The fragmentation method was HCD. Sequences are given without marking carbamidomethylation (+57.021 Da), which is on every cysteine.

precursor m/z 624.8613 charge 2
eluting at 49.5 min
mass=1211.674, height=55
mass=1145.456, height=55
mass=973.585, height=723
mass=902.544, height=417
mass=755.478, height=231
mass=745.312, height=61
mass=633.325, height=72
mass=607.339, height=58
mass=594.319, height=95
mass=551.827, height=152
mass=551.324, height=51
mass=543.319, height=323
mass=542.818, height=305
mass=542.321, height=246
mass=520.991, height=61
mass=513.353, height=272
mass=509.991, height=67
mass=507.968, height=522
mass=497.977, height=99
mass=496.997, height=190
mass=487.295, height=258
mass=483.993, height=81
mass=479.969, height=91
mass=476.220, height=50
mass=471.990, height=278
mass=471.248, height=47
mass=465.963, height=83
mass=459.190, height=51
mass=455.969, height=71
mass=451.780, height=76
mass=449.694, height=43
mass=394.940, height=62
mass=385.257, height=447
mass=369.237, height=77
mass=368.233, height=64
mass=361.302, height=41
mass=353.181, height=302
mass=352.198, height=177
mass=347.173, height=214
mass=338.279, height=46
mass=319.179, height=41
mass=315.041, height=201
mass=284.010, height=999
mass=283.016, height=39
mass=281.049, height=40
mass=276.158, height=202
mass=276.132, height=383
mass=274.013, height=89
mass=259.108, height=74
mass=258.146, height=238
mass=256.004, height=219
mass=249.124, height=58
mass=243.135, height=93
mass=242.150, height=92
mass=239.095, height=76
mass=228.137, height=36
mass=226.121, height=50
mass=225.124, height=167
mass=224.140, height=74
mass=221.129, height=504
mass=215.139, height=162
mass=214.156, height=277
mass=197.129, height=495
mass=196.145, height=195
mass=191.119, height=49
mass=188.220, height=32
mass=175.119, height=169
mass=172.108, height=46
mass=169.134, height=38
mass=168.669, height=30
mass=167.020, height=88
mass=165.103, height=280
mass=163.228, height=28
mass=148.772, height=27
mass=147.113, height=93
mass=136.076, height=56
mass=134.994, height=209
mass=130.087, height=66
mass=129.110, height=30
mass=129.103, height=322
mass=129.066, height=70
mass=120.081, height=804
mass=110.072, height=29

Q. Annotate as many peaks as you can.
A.
175.12 y1+
385.26 y3+
513.35 y4+
755.48 y6+
902.54 y7+
451.78 y7++
973.59 y8+
487.30 y8++
551.32 y9++
276.13 b2+
347.17 b3+
368.23 y3-NH3+
369.24 y6-H2O++
542.32 y9-H2O++
542.82 y9-NH3++
259.11 b2-NH3+
319.18 a3+
120.08 immonium F
543.32 y9-NH3++ M+1

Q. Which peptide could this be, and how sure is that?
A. FQAFELKPLR [very high, 99%]

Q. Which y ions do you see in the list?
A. y1, y3, y4, y6, y7, y8 and y9.

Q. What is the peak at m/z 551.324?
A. The signal at m/z 551.324 is annotated y9++: the last 9 residues (QAFELKPLR), charge 2+.